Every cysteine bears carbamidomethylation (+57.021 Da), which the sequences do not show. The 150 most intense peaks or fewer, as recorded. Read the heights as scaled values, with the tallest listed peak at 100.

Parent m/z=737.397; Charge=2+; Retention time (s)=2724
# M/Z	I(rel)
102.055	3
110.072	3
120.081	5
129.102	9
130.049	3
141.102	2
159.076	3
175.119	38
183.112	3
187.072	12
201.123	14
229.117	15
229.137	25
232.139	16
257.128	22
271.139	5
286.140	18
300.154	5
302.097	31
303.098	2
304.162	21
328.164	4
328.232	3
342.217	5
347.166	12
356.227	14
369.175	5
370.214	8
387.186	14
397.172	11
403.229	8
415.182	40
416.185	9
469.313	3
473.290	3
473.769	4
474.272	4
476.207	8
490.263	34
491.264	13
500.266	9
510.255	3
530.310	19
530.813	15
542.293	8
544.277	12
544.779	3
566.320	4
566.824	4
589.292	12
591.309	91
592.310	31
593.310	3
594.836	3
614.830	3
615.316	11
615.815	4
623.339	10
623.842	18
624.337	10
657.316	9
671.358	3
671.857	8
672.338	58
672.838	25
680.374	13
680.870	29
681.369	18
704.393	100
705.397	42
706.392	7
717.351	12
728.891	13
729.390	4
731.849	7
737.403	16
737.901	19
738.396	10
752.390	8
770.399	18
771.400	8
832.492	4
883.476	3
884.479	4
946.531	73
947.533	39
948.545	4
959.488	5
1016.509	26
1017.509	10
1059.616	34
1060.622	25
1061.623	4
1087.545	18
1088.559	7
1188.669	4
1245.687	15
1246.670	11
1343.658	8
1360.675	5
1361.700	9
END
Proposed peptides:
  IDGELK[+114.0429]ITSVER (99%)
Matched intensity: 70%
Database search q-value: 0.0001
Protein's organism: Mus musculus
Order not fixed by the main ion series: I1-D2
Peak assignments:
704.393: y6+
591.309: y5+
946.531: y7+
672.338: y11-NH3++
705.397: y6+ 13C
415.182: b4+
947.533: y7+ 13C
175.119: y1+
490.263: y4+
1059.616: y8+
302.097: int(DGE)
592.310: y5+ 13C
672.838: y11-NH3++ 13C
1060.622: y8+ 13C
304.162: y2+
737.901: parent++ 13C
530.310: y8++
770.399: b6+
286.140: b3+
737.403: parent++
1245.687: y10+
229.117: b2+
530.813: y8++ 13C
356.227: int(LK[+114.0429])
201.123: a2+
387.186: a4+
728.891: parent-NH3++
491.264: y4+ 13C
187.072: int(GE)
397.172: b4-H2O+
623.339: y10++
416.185: b4+ 13C
771.400: b6+ 13C
752.390: b6-H2O+
403.229: y3+
542.293: int(GELK[+114.0429])
671.857: y11-H2O++
300.154: int(GEL)
1188.669: y9+
474.272: y7++ 13C
473.769: y7++
1061.623: y8+ 13C2
729.390: parent-NH3++ 13C
593.310: y5+ 13C2
510.255: b5-H2O+
102.055: immonium E
469.313: int(LK[+114.0429]I)
883.476: b7+
614.830: y10-NH3++
159.076: int(GE-CO)
594.836: y9++
328.232: int(LK[+114.0429]-CO)
303.098: int(DGE) 13C

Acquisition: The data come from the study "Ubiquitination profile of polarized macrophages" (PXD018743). The sample comes from Mus musculus. The proteins underwent trypsin digestion. The fragmentation method was HCD, and the measurements were made on Q Exactive.